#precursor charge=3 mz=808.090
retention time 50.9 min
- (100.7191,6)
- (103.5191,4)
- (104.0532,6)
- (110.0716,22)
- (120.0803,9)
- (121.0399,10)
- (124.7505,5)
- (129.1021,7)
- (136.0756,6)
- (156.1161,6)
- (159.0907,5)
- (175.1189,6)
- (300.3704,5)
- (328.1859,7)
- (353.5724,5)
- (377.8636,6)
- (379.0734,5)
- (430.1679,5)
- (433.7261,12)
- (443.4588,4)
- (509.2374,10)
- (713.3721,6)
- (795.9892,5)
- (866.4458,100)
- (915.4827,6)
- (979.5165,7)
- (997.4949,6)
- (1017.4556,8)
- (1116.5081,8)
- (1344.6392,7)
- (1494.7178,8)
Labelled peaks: 866.4458 (y7), 110.0716 (immonium H), 433.7261 (y7++), 509.2374 (b11++), 1017.4556 (b11), 979.5165 (y8), 1344.6392 (b14), 328.1859 (internal-VLD), 104.0532 (immonium M), 175.1189 (y1), 430.1679 (b5)
Shortlist:
1) (+26)-AGGM(ox)ATTGKEAVLDVIPTDIHQR (30%)
Neutral mass: 2421.248 Da

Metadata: Sample from Homo sapiens. Experimental condition: run type: fraction series; material: kidney cortex biopsy, pooled; fraction: gel slice 16. Digestion enzyme: trypsin. MS instrument: Q Exactive HF.